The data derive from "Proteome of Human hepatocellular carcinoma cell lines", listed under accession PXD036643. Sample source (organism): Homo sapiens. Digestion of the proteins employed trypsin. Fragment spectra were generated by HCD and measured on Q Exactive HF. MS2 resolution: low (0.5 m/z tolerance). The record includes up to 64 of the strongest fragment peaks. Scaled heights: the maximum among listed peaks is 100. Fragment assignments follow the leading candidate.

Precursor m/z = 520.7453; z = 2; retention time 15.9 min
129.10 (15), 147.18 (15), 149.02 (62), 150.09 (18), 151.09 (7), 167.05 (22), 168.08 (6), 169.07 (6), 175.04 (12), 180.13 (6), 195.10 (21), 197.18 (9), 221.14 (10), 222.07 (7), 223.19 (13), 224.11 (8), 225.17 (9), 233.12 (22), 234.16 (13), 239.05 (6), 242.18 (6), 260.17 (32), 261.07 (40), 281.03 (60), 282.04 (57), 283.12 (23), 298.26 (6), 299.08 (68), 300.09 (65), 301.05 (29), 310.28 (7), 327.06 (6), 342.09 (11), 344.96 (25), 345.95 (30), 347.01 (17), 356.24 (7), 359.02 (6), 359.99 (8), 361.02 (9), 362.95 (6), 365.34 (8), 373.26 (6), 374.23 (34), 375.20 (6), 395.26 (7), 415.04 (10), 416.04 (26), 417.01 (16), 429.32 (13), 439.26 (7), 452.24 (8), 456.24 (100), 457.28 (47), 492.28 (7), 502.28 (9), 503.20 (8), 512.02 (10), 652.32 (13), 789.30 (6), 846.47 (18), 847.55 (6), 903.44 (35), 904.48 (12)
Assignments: y_1 +R (175.04), y_4 +GFL (492.28), y_5 +C(+57.02) (652.32), y_6 +H (789.30), y_6^2 (395.26), y_7 +G (846.47), y_8 +G (903.44), y_8^2 (452.24), b_2 +HG (195.10), a_2 (167.05), prec-H2O^2 (512.02), y_7+i (847.55), y_8+i (904.48)
Proposed peptide: HGGHC(+57.02)GFLR (fairly high)
Monoisotopic mass: 1039.4770 Da
Precursor mass error: -0.9 ppm
Backbone bonds with an ion: 6 of 8
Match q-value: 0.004
Species: Homo sapiens
Neutral mass: 1039.476 Da
Residues whose order the peaks leave open: G6-L8